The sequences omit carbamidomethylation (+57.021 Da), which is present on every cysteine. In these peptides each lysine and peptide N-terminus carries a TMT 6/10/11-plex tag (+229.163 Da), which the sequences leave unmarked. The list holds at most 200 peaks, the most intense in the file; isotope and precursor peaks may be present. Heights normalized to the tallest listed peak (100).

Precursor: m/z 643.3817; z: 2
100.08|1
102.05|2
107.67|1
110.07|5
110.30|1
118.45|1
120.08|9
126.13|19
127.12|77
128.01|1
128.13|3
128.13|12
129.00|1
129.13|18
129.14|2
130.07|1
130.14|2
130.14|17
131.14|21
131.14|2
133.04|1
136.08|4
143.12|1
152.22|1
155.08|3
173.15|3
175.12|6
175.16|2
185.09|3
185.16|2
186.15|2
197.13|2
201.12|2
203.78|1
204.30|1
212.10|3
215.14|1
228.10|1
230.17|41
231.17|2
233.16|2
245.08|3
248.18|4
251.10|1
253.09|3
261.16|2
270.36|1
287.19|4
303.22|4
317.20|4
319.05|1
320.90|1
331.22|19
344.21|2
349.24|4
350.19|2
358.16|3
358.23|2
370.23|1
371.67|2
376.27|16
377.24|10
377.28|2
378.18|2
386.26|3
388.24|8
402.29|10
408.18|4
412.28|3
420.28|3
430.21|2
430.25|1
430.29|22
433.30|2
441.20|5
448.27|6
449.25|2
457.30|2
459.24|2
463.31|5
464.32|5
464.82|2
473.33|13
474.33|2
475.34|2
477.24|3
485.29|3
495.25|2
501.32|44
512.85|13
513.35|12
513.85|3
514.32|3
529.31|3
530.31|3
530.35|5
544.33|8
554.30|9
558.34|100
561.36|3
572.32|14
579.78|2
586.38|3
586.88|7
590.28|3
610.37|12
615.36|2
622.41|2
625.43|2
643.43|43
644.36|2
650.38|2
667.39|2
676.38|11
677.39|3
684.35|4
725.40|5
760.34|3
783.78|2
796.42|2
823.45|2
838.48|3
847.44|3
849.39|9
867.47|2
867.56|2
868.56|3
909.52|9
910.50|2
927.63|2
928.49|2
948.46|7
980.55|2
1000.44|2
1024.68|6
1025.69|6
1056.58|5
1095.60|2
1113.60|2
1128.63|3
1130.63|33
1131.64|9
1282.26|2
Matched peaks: 376.27 -> y1, 463.31 -> y2, 610.37 -> y3, 725.40 -> y4, 838.48 -> y5, 909.52 -> y6, 377.24 -> b1, 448.27 -> b2, 561.36 -> b3, 676.38 -> b4, 823.45 -> b5, 349.24 -> a1, 420.28 -> a2, 120.08 -> imm. F, 230.17 -> whole tag, 126.13 -> tag reporter, 127.12 -> tag reporter, 128.13 -> tag reporter, 128.13 -> tag reporter, 129.13 -> tag reporter, 129.14 -> tag reporter, 130.14 -> tag reporter, 130.14 -> tag reporter, 131.14 -> tag reporter, 131.14 -> tag reporter, 231.17 -> whole tag isotope, 377.28 -> y1 isotope, 677.39 -> b4 isotope
Proposed peptide: FALDFSK
Certainty: 0.99
Intensity explained: 34%; From protein: Serpin B10 (SERPINB10, A0ABI7X796); Residues: 11-17; Taxon: Felis catus; Precursor neutral mass: 1284.749 Da; Order not shown by the fragments: none

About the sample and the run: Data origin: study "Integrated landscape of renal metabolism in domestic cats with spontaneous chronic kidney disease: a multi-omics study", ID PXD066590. Derived from Felis catus. Experimental condition: material: kidney cortex. Proteolytic enzyme: trypsin. Tandem mass spectra were obtained on Orbitrap Fusion Lumos.